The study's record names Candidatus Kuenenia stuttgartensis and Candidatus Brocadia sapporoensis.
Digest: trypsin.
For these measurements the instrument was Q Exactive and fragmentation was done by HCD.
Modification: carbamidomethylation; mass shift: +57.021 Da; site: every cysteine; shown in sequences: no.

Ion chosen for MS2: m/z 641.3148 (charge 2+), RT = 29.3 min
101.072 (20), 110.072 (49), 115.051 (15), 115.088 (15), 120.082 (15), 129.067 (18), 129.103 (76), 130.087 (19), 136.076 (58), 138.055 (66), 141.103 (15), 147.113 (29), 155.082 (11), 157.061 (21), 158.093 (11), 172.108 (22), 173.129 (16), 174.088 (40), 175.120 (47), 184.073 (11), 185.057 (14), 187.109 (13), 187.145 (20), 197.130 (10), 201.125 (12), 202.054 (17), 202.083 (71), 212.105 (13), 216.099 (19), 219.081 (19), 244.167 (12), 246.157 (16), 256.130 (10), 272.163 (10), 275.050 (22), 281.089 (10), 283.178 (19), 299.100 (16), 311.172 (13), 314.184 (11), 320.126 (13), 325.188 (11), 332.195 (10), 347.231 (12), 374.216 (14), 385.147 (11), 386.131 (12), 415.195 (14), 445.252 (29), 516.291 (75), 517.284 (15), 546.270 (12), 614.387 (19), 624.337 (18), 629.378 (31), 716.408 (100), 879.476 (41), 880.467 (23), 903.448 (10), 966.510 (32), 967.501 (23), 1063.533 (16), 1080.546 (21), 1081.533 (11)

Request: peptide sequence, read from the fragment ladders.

The 2+ precursor at m/z 641.3148 corresponds to a neutral mass of 1280.615 Da.

Starting from water plus a proton (19.018), the y series reads from the C-terminus:
y1 175.120: +156.102 = R
y2 246.157: +71.037 = A
y3 374.216: +128.059 = Q
y4 445.252: +71.036 = A
y5 516.291: +71.039 = A
y6 629.378: +113.087 = L/I
y7 716.408: +87.030 = S
y8 879.476: +163.068 = Y
y9 966.510: +87.034 = S
y10 1080.546: +114.036 = N
MH+ minus the last y ion: 201.08 = possibly N + S (order not shown)

Putting the steps together: <gap 201.08>NSYSLAAQAR. This is not a full sequence. Each L may be isoleucine.

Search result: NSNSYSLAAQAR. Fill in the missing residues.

- NS: calculated 201.075, observed 201.08
The peptide's calculated mass is 1280.611 Da.

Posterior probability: 99%
Marked peaks:
175.12 y1 +R
246.16 y2 +A
374.22 y3 +Q
445.25 y4 +A
516.29 y5 +A
629.38 y6 +L
716.41 y7 +S
879.48 y8 +Y
966.51 y9 +S
1080.55 y10 +N
202.08 b2 +NS
158.09 y1-NH3
1063.53 y10-NH3
184.07 b2-H2O
185.06 b2-NH3
299.10 b3-NH3
385.15 b4-H2O
386.13 b4-NH3
174.09 a2
173.13 SL-CO internal
201.13 SL internal
272.16 SLA internal
101.07 Imm-Q
136.08 Imm-Y